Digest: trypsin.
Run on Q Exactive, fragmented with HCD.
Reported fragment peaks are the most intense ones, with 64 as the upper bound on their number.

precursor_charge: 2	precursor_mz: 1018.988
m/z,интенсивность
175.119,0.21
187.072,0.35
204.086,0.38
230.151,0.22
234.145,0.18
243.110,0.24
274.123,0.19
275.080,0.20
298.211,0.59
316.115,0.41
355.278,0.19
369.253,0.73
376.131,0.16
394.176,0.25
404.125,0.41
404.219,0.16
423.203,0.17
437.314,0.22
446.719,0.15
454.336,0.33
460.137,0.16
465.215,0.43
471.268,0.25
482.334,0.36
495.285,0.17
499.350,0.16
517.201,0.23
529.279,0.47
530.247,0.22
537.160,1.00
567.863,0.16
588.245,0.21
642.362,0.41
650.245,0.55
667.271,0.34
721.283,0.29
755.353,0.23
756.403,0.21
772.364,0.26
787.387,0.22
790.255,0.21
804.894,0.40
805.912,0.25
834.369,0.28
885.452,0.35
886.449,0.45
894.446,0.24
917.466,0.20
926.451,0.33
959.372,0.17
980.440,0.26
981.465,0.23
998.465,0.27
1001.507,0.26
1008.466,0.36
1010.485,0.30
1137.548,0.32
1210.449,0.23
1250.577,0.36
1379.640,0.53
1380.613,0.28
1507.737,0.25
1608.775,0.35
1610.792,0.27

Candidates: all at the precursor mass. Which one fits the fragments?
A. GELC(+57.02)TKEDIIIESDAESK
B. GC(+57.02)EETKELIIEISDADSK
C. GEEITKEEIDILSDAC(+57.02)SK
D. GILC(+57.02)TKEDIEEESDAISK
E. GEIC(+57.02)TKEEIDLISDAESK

Final answer: C, GEEITKEEIDILSDAC(+57.02)SK. Matched fragment ions of the b and y series: 2 for A, 1 for B, 13 for C, 1 for D and 2 for E.

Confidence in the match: 99%
Ions assigned:
187.07	b2+
234.15	y2+
316.12	b3+
394.18	y3+
465.22	y4+
530.25	b5+
650.25	y6-NH3+
667.27	y6+
787.39	b7+
804.89	y14++
981.47	y17-H2O++
1008.47	y9+
1010.49	precursor-NH3++
1379.64	y12+
1507.74	y13+
1608.78	y14+